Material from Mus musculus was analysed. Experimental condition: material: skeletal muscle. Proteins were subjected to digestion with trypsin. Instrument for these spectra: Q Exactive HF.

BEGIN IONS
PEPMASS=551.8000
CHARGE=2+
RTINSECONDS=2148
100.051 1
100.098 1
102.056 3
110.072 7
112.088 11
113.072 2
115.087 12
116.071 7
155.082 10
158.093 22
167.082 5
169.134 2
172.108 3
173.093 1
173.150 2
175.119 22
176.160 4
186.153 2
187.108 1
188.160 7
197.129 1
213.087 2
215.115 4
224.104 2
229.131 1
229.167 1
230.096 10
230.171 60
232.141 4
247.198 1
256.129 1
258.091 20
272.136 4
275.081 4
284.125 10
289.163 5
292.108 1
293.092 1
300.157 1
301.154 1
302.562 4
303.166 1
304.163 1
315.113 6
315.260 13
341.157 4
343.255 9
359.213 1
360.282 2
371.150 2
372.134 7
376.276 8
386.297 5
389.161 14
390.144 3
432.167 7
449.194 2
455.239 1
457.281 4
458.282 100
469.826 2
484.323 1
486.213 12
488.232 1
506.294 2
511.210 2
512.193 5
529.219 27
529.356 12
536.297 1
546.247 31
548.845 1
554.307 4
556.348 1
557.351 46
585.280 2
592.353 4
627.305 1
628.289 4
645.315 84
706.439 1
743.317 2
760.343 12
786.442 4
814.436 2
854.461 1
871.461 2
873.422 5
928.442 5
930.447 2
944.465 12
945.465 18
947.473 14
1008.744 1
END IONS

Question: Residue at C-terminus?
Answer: R = arginine.

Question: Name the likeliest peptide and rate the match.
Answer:
1) [TMT6plex]-LDVPC[Carbamidomethyl]GGR: firm

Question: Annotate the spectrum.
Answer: y1 = 175.12, y2 = 232.14, y3 = 289.16, y4 = 449.19, y5 = 546.25, y6 = 645.32, y7 = 760.34, b1 = 343.26, b2 = 458.28, b3 = 557.35, b5 = 814.44, b6 = 871.46, y1-NH3 = 158.09, y2-NH3 = 215.12, y3-NH3 = 272.14, y4-NH3 = 432.17, y5-NH3 = 529.22, y6-NH3 = 628.29, y7-NH3 = 743.32, a1 = 315.26, a3 = 529.36, a5 = 786.44, VP-CO internal = 169.13, VP internal = 197.13, PC[Carbamidomethyl]-CO internal = 230.10, PC[Carbamidomethyl] internal = 258.09, C[Carbamidomethyl]GG internal = 275.08, PC[Carbamidomethyl]G internal = 315.11, PC[Carbamidomethyl]GG internal = 372.13, immonium R-NH3 = 112.09, whole tag = 230.17

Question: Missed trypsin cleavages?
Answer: None.

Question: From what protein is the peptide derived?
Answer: Collagen alpha-2(IV) chain (Col4a2, P08122), residues 38 to 45.

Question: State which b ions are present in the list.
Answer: b1, b2, b3, b5 and b6.

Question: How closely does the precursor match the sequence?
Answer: The error is +4.6 ppm, given a calculated m/z of 551.7975.